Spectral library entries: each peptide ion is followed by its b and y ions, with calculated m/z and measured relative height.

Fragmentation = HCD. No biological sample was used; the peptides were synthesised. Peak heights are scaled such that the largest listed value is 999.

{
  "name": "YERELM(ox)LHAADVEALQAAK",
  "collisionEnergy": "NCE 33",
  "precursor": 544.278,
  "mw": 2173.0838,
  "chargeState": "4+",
  "peaks": [[147.1128, 80, "y1"], [218.1499, 70, "y2"], [265.6685, 40, "y5^2"], [289.1870, 150, "y3"], [301.1870, 20, "y6^2"], [417.2456, 180, "y4"], [449.2143, 30, "b3"], [530.3297, 200, "y5"], [544.7633, 160, "b8^2"], [580.2819, 160, "b9^2"], [601.3668, 310, "y6"], [615.8004, 110, "b10^2"], [673.3139, 999, "b11^2"], [691.3409, 40, "b5"], [722.8481, 240, "b12^2"], [730.4094, 60, "y7"], [787.3694, 250, "b13^2"], [822.8879, 100, "b14^2"], [838.3763, 30, "b6"], [951.4604, 70, "b7"], [1088.5193, 20, "b8"]]
}

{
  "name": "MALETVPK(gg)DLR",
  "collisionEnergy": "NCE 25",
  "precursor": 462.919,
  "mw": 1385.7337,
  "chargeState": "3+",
  "peaks": [[175.1190, 30, "y1"], [203.0849, 120, "b2"], [288.2030, 230, "y2"], [316.1689, 50, "b3"], [371.7140, 999, "y5^2"], [403.2299, 70, "y3"], [421.2481, 40, "y6^2"], [445.2115, 40, "b4"], [471.7720, 10, "y7^2"], [536.2933, 40, "y8^2"], [546.2592, 130, "b5"], [592.8353, 70, "y9^2"], [628.3539, 70, "y10^2"], [645.3679, 60, "y4"], [742.4206, 889, "y5"], [841.4890, 50, "y6"], [942.5367, 90, "y7"], [1071.5793, 40, "y8"]]
}

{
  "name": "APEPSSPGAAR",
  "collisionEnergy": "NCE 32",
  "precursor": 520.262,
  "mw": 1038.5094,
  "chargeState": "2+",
  "peaks": [[169.0972, 270, "b2"], [175.1190, 40, "y1"], [236.1373, 40, "y5^2"], [246.1561, 10, "y2"], [298.1397, 280, "b3"], [371.6957, 360, "y8^2"], [374.2146, 20, "y4"], [436.2170, 10, "y9^2"], [471.2674, 210, "y5"], [484.7434, 210, "y10^2"], [558.2994, 70, "y6"], [645.3315, 110, "y7"], [742.3842, 999, "y8"], [871.4268, 210, "y9"], [968.4796, 10, "y10"]]
}

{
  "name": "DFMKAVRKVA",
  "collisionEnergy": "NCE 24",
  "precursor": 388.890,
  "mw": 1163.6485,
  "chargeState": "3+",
  "peaks": [[189.1234, 10, "y2"], [263.1026, 100, "b2"], [322.2161, 40, "y6^2"], [386.2636, 270, "y7^2"], [451.7838, 999, "y8^2"], [488.7735, 50, "b8^2"], [525.3181, 120, "y9^2"], [538.3077, 110, "b9^2"], [572.3879, 30, "y5"], [643.4250, 100, "y6"], [771.5200, 20, "y7"]]
}

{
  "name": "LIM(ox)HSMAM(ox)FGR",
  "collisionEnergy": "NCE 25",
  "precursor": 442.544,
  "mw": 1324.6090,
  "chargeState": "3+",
  "peaks": [[175.1190, 190, "y1"], [227.1754, 80, "b2"], [232.1404, 100, "y2"], [263.6258, 70, "y4^2"], [299.1443, 90, "y5^2"], [379.2088, 569, "y3"], [400.6933, 110, "b7^2"], [408.1806, 80, "y7^2"], [474.2110, 90, "b8^2"], [476.7100, 250, "y8^2"], [526.2442, 310, "y4"], [550.2277, 999, "y9^2"], [597.2814, 270, "y5"], [606.7698, 609, "y10^2"], [728.3218, 100, "y6"], [729.3422, 120, "b6"], [800.3793, 150, "b7"], [815.3539, 230, "y7"], [952.4128, 110, "y8"]]
}

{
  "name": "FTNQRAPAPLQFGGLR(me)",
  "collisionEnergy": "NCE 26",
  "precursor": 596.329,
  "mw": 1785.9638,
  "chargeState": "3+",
  "peaks": [[189.1346, 40, "y1"], [249.1234, 150, "b2"], [282.1686, 60, "y5^2"], [302.2187, 10, "y2"], [324.1666, 10, "b5^2"], [346.1979, 80, "y6^2"], [359.2401, 70, "y3"], [359.6852, 90, "b6^2"], [363.1663, 10, "b3"], [408.2116, 70, "b7^2"], [416.2616, 549, "y4"], [443.7301, 300, "b8^2"], [451.2664, 939, "y8^2"], [491.2249, 10, "b4"], [492.2565, 430, "b9^2"], [535.3113, 150, "y10^2"], [548.7985, 300, "b10^2"], [563.3300, 999, "y5"], [570.8298, 30, "y11^2"], [612.8278, 340, "b11^2"], [647.3260, 50, "b5"], [648.8804, 110, "y12^2"], [686.3621, 110, "b12^2"], [691.3886, 869, "y6"], [712.9097, 110, "y13^2"], [714.8727, 10, "b13^2"], [718.3631, 150, "b6"], [769.9312, 709, "y14^2"], [804.4727, 240, "y7"], [815.4158, 10, "b7"], [820.4550, 200, "y15^2"], [886.4530, 969, "b8"], [901.5254, 350, "y8"], [972.5625, 40, "y9"], [1069.6152, 30, "y10"], [1096.5898, 170, "b10"], [1224.6484, 40, "b11"]]
}

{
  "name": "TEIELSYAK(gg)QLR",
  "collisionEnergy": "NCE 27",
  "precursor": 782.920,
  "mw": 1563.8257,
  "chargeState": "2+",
  "peaks": [[175.1190, 90, "y1"], [231.0975, 480, "b2"], [288.2030, 60, "y2"], [344.1816, 190, "b3"], [416.2616, 120, "y3"], [446.7536, 10, "y6^2"], [473.2242, 380, "b4"], [490.2696, 30, "y7^2"], [546.8116, 60, "y8^2"], [586.3083, 90, "b5"], [611.3329, 70, "y9^2"], [658.3995, 180, "y4"], [667.8750, 220, "y10^2"], [673.3403, 50, "b6"], [729.4366, 320, "y5"], [732.3963, 20, "y11^2"], [836.4036, 20, "b7"], [892.4999, 440, "y6"], [907.4407, 20, "b8"], [979.5320, 999, "y7"], [1092.6160, 509, "y8"], [1149.5786, 30, "b9"], [1221.6586, 450, "y9"], [1334.7427, 150, "y10"], [1390.7213, 20, "b11"]]
}

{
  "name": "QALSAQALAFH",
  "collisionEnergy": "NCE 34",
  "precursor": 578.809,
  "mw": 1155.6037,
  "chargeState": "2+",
  "peaks": [[156.0768, 999, "y1"], [200.1030, 420, "b2"], [303.1452, 649, "y2"], [313.1870, 250, "b3"], [343.6847, 20, "y6^2"], [374.1823, 80, "y3"], [400.2191, 40, "b4"], [471.2562, 50, "b5"], [487.2664, 200, "y4"], [558.3035, 280, "y5"], [670.3519, 40, "b7"], [686.3621, 110, "y6"], [757.3992, 170, "y7"], [844.4312, 270, "y8"], [957.5153, 130, "y9"], [1028.5524, 30, "y10"]]
}

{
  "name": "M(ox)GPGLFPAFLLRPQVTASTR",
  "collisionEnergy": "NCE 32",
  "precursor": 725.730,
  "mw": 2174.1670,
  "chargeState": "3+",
  "peaks": [[175.1190, 50, "y1"], [205.0641, 70, "b2"], [302.1169, 20, "b3"], [359.1384, 40, "b4"], [472.2224, 50, "b5"], [564.8278, 10, "y10^2"], [619.2908, 20, "b6"], [621.3699, 20, "y11^2"], [694.9041, 40, "y12^2"], [730.4226, 40, "y13^2"], [778.9490, 999, "y14^2"], [852.4832, 569, "y15^2"], [859.4632, 80, "y8"], [909.0253, 130, "y16^2"], [937.5359, 140, "y17^2"], [986.0624, 160, "y18^2"], [1014.5731, 90, "y19^2"], [1015.5643, 80, "y9"]]
}

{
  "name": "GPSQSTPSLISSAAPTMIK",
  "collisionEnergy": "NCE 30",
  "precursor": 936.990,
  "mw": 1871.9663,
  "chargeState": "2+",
  "peaks": [[147.1128, 60, "y1"], [155.0815, 90, "b2"], [242.1135, 80, "b3"], [260.1969, 30, "y2"], [370.1721, 120, "b4"], [391.2374, 40, "y3"], [457.2041, 50, "b5"], [492.2850, 10, "y4"], [558.2518, 70, "b6"], [589.3378, 579, "y5"], [658.3682, 20, "y13^2"], [660.3749, 180, "y6"], [731.4120, 70, "y7"], [818.4440, 120, "y8"], [855.4207, 20, "b9"], [905.4761, 310, "y9"], [968.5048, 40, "b10"], [1018.5601, 170, "y10"], [1131.6442, 60, "y11"], [1218.6763, 70, "y12"], [1284.6431, 20, "b14"], [1315.7290, 999, "y13"], [1416.7767, 140, "y14"], [1503.8087, 150, "y15"]]
}